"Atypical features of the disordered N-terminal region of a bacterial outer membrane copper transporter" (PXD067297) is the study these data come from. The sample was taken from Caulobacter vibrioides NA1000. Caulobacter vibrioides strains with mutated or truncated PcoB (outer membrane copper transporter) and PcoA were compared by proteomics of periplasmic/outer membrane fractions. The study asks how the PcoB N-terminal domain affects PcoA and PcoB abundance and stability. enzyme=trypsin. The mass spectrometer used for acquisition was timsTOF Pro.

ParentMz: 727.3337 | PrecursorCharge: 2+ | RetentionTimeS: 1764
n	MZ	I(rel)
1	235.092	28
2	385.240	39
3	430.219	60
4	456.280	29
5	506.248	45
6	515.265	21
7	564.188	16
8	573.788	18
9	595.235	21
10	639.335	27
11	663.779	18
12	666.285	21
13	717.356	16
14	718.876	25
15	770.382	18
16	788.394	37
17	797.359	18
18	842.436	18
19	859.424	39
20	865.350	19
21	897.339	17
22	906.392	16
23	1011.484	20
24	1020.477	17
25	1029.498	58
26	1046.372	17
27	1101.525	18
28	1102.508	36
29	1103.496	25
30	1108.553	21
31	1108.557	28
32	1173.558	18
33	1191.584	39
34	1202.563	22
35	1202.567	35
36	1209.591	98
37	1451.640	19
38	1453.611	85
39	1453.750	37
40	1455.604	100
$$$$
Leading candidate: TLAVATC(cam)AAC(cam)TVTD (99%)
Modifications: carbamidomethylation on C7 and carbamidomethylation on C10; Mass error: -4.1 ppm; Bond coverage: 7 of 13; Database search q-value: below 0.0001; Protein match: TonB-dependent receptor (CCNA_02048, A0A0H3C9P0); Location: 590-603; Organism: Caulobacter vibrioides; Precursor neutral mass: 1452.653 Da; Termini: one end was not made by the enzyme; Order not shown by the fragments: T1-V4, C10-V12, T13-D14
Matched peaks:
235.092,y2
385.240,b4
456.280,b5
595.235,y5
717.356,b7
770.382,b8-18
788.394,b8
859.424,b9
897.339,y8
1102.508,b11-18